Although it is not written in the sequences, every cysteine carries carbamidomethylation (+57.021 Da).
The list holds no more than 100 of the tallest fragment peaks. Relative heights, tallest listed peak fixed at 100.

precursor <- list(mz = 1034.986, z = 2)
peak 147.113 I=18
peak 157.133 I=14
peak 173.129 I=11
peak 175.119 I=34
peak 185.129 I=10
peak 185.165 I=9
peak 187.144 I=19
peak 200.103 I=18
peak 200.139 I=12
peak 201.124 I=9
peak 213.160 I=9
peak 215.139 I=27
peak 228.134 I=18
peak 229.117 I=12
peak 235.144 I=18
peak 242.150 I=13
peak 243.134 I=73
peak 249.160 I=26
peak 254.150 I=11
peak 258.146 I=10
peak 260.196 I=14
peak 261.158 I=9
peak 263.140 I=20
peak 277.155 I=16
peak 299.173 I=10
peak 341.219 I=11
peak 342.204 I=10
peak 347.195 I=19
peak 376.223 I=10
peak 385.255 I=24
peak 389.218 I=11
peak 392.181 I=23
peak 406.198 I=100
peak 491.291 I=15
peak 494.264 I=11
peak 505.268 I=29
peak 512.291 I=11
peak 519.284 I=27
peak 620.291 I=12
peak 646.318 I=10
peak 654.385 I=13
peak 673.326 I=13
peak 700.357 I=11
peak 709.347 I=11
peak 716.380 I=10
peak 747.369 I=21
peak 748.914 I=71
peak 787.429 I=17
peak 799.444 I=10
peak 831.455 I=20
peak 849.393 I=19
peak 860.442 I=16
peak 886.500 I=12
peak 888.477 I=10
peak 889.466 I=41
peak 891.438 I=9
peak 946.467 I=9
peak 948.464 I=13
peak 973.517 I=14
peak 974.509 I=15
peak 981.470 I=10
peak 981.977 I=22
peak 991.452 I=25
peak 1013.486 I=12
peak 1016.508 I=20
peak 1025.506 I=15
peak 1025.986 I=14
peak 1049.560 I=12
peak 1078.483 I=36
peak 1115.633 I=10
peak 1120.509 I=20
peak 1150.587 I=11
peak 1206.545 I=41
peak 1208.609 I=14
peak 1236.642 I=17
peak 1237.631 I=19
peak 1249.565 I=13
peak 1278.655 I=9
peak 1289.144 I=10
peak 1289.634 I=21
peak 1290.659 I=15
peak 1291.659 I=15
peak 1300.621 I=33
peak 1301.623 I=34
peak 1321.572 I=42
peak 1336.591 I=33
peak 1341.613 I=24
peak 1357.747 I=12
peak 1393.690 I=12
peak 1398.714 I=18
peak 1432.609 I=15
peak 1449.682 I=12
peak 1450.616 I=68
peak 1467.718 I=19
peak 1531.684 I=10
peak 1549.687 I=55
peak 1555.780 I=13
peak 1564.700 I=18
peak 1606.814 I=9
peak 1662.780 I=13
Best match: YVEIDLSEGDVSLETEDR (probable, 90%)
PTMs: none; Formula: C87H137N21O37; Calculated mass: 2067.9484 Da; Matched intensity: 14%; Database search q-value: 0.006; Neutral mass: 2067.957 Da; Order not shown by the fragments: Y1-V2, G9-D10, S12-D17
Annotated peaks:
- 175.119: y1
- 235.144: a2
- 263.140: b2
- 392.181: b3
- 505.268: b4
- 620.291: b5
- 849.393: y7
- 948.464: y8
- 1025.986: parent-H2O^2
- 1120.509: y10
- 1249.565: y11
- 1336.591: y12
- 1449.682: y13
- 1564.700: y14

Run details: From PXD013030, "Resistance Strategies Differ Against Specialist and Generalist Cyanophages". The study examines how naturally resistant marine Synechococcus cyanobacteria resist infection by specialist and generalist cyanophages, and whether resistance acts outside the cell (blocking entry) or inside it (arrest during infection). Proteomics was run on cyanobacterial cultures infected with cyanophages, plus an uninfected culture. Conditions of this sample: organism: Synechococcus; treatment: cyanophage infection. The digestion used trypsin. Setup: Q Exactive, HCD.